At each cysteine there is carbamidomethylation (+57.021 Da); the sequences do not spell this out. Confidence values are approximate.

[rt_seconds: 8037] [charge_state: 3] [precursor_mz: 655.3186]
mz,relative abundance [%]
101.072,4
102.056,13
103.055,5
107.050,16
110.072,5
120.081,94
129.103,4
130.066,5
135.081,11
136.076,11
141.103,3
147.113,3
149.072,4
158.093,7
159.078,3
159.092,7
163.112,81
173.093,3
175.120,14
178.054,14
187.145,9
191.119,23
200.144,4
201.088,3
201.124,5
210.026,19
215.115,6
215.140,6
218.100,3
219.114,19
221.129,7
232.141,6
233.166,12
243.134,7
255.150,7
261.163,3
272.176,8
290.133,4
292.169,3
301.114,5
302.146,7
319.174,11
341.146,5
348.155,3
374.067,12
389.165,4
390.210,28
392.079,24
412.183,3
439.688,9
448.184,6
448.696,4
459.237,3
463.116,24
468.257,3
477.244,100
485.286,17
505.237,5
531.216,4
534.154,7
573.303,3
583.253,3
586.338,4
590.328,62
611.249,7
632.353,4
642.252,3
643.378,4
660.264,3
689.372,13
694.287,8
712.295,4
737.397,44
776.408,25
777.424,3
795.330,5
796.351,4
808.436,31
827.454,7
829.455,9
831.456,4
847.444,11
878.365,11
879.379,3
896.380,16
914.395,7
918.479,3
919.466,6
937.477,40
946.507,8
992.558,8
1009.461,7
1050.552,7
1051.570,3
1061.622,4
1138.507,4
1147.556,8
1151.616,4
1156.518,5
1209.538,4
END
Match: FAGGDYTTTIEAFISASGR
Estimated confidence: very strong, 99%
Could also be: none
Modifications: none; Formula: C87H130N22O30; Monoisotopic mass: 1962.9323 Da; Error: +0.8 ppm; Neutral mass: 1962.934 Da
Ion assignments: imm(E) (102.056) | imm(F) (120.081) | imm(Y) (136.076) | y1-NH3 (158.093) | internal SA (159.078) | internal EA-CO (173.093) | y1 (175.120) | internal TI-CO (187.145) | a2 (191.119) | internal EA (201.088) | internal IS (201.124) | y2-NH3 (215.115) | internal TI (215.140) | b2 (219.114) | y2 (232.141) | internal FI-CO (233.166) | internal IE (243.134) | internal FI (261.163) | internal AGGD (301.114) | y3-NH3 (302.146) | y3 (319.174) | internal EAF (348.155) | y4 (390.210) | b5 (448.184) | y5-H2O (459.237) | y5 (477.244) | y6-NH3 (573.303) | a6 (583.253) | y6 (590.328) | b6 (611.249) | b7-H2O (694.287) | b7 (712.295) | y7 (737.397) | b8-H2O (795.330) | y8 (808.436) | b9-H2O (896.380) | b9 (914.395) | y9-H2O (919.466) | y9 (937.477) | b10-H2O (1009.461) | y10 (1050.552) | b11-H2O (1138.507) | y11 (1151.616) | b11 (1156.518) | b12-H2O (1209.538)

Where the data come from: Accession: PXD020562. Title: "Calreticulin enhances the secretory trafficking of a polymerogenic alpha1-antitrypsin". In terms of species, the sample is from Homo sapiens. Recorded for this sample: strain: Huh7.5; material: hepatoma cells; treatment: transfected with eYFP-ATZ; extract: GFP-Trap pull-down of eYFP-ATZ. Cleaved with trypsin. The spectra were recorded with HCD fragmentation.